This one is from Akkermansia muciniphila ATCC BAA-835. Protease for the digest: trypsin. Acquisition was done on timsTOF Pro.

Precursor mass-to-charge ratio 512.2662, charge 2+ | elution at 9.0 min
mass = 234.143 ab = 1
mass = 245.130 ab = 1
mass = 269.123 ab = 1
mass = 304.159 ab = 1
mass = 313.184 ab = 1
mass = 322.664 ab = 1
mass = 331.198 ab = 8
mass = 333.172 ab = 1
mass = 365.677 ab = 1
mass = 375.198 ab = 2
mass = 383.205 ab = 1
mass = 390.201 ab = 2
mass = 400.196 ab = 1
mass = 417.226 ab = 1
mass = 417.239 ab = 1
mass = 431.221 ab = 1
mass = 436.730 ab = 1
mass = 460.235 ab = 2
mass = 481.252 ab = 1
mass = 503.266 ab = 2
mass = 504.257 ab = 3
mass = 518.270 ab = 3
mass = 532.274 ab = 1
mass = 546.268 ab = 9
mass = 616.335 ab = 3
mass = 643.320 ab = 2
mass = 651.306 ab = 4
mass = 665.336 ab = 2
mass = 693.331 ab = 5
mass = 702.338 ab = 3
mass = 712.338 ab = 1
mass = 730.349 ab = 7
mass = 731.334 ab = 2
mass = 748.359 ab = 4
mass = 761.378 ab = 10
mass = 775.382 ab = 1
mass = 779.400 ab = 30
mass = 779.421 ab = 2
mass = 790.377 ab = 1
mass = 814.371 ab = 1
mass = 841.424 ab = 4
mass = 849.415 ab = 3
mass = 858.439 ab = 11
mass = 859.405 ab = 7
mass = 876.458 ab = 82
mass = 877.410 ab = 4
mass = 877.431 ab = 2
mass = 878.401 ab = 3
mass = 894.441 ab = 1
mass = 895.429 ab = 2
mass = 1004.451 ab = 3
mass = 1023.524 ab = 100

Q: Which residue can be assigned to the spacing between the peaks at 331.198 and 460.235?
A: Gap 129.037: glutamate (E), residue mass 129.043.

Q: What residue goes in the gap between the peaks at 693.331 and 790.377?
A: The spacing comes out at 97.046. That corresponds to proline (P), residue mass 97.053.

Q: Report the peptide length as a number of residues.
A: Peptide length = 8 residues.

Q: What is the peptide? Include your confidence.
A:
1. FPYREPSK, probability 0.99

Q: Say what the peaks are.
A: 234.143 is y2; 331.198 is y3; 460.235 is y4; 616.335 is y5; 779.400 is y6; 390.201 is y6^2; 876.458 is y7; 245.130 is b2; 693.331 is b5; 790.377 is b6; 877.410 is b7; 313.184 is y3-H2O; 761.378 is y6-H2O; 858.439 is y7-H2O; 546.268 is b4-H2O; 859.405 is b7-H2O; 665.336 is a5; 849.415 is a7; 503.266 is precursor-H2O^2; 730.349 is int. PYREPS

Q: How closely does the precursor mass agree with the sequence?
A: The theoretical value, m/z 512.2665, yields a relative error of -0.7 ppm.